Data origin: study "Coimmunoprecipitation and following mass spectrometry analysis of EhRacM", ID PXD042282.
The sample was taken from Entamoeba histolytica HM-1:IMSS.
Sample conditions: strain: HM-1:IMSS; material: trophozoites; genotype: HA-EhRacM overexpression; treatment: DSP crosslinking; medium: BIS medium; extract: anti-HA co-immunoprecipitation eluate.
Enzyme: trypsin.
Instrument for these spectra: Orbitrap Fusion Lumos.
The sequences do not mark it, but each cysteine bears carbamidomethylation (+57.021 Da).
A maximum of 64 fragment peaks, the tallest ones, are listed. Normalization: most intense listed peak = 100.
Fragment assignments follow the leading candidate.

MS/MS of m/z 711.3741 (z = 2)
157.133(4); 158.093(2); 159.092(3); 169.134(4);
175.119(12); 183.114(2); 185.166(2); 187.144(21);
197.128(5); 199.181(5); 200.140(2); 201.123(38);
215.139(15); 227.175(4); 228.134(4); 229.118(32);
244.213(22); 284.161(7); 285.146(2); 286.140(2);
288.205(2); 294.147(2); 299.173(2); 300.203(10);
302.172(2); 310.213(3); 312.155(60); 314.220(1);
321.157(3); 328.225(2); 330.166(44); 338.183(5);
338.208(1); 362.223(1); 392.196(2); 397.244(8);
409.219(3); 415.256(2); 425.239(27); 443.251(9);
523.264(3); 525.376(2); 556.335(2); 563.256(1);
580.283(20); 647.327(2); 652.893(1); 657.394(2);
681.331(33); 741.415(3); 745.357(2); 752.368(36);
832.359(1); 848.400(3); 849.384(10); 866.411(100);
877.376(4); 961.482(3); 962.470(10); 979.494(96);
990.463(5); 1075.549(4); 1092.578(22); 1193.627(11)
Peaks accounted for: 158.093 = y1-NH3 | 175.119 = y1 | 187.144 = int(LT-CO) | 197.128 = int(LT-H2O) | 199.181 = int(IL-CO) | 200.140 = int(LN-CO) | 201.123 = a2 | 215.139 = int(LT) | 227.175 = int(IL) | 228.134 = int(LN) | 229.118 = b2 | 299.173 = int(LNA) | 302.172 = a3 | 310.213 = int(LTI-H2O) | 312.155 = b3-H2O | 321.157 = y2-NH3 | 328.225 = int(LTI) | 330.166 = b3 | 338.183 = y2 | 392.196 = y3-NH3 | 409.219 = y3 | 415.256 = a4 | 425.239 = b4-H2O | 443.251 = b4 | 523.264 = y4 | 556.335 = b5 | 563.256 = y5-NH3 | 580.283 = y5 | 681.331 = y6 | 741.415 = b7 | 752.368 = y7 | 848.400 = y8-H2O | 849.384 = y8-NH3 | 866.411 = y8 | 961.482 = y9-H2O | 962.470 = y9-NH3 | 979.494 = y9 | 1075.549 = y10-NH3 | 1092.578 = y10 | 1193.627 = y11
Top hit: DLTILNATGNAYR [99%]
Modifications: none
Elemental formula: C61H100N18O21
Calculated monoisotopic mass: 1420.7310 Da
Share of listed intensity explained: 88%
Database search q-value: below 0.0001
Source protein: I/LWEQ domain protein (EHI_003930, C4M9B6)
Position in protein: 644-656
Organism: Entamoeba histolytica